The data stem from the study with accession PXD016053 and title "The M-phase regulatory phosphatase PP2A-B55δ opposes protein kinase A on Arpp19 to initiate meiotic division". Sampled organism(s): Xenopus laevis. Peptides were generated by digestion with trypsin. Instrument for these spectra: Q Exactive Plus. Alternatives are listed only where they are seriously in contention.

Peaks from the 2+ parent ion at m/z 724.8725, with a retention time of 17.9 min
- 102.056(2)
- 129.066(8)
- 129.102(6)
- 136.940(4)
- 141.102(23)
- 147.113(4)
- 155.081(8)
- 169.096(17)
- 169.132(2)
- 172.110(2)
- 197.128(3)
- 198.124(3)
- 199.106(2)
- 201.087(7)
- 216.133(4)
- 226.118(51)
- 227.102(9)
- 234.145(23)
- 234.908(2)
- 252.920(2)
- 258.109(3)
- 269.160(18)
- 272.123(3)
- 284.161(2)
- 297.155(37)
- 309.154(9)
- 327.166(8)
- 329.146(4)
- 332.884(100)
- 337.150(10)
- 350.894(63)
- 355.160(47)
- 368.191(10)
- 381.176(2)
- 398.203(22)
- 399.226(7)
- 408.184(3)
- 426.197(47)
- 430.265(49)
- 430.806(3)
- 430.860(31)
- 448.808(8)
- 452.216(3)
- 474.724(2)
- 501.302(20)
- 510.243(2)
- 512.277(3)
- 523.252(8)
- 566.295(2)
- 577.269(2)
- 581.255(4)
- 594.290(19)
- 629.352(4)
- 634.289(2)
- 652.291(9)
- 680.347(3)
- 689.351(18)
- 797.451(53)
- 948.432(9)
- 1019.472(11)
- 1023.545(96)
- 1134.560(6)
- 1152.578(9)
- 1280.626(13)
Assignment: APGAEPEPAQAPVSK - 99%
Modified residues: none; Formula: C63H101N17O22; Calculated monoisotopic mass: 1447.7307 Da; Intensity explained: 73%; Backbone bonds with an ion: 12 of 14; Precursor neutral mass: 1447.730 Da; Residues whose order the peaks leave open: P8-A9, P12-V13
Fragment ions: 102.056 is Imm-E | 129.066 is int. GA | 129.102 is y1-H2O | 141.102 is a2 | 147.113 is y1 | 155.081 is int. PG | 169.096 is b2 | 169.132 is int. PV-CO | 197.128 is int. PV | 198.124 is a3 | 199.106 is int. EP-CO | 201.087 is int. AE | 216.133 is y2-H2O | 226.118 is b3 | 227.102 is int. EP | 234.145 is y2 | 258.109 is int. GAE | 269.160 is a4 | 284.161 is int. PVS | 297.155 is b4 | 355.160 is int. PGAE | 368.191 is int. PAQA | 398.203 is a5 | 399.226 is y8++ | 408.184 is b5-H2O | 426.197 is b5 | 430.265 is y4 | 501.302 is y5 | 512.277 is y10++ | 523.252 is b6 | 581.255 is int. PGAEPE | 594.290 is int. PEPAQA | 629.352 is y6 | 634.289 is b7-H2O | 652.291 is b7 | 680.347 is y14-H2O++ | 689.351 is y14++ | 797.451 is y8 | 948.432 is b10 | 1019.472 is b11 | 1023.545 is y10 | 1134.560 is y11-H2O | 1152.578 is y11 | 1280.626 is y13